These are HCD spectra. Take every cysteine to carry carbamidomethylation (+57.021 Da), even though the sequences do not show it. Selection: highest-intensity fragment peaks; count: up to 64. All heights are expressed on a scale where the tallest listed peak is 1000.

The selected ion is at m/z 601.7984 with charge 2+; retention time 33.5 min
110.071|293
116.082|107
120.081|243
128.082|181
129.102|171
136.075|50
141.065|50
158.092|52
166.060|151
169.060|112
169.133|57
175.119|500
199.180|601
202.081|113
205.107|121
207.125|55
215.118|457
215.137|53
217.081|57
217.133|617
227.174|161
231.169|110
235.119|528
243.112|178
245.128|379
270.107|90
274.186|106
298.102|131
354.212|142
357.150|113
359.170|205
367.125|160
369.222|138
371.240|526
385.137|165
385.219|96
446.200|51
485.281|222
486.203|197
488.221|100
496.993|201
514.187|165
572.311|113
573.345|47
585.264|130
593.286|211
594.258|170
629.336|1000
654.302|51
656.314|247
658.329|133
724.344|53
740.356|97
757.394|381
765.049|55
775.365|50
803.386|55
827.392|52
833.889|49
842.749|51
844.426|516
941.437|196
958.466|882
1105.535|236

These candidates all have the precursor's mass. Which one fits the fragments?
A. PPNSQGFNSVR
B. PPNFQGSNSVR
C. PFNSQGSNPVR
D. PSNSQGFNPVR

Pick C, PFNSQGSNPVR. b and y ions matched in the spectrum: 3 for A, 3 for B, 13 for C and 5 for D.

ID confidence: 0.99
Peak assignments:
- y6, 629.34
- y9, 958.47
- a2, 217.13
- y3, 371.24
- y8, 844.43
- y1, 175.12
- y7, 757.39
- b2, 245.13
- imm F, 120.08
- y10, 1105.54
- y4, 485.28
- precursor-NH3²⁺, 593.29
- b3, 359.17
- y9-NH3, 941.44
- y3-NH3, 354.21
- NS internal, 202.08
- y5, 572.31
- y2, 274.19
- y8-NH3, 827.39
- y1-NH3, 158.09
- b4, 446.20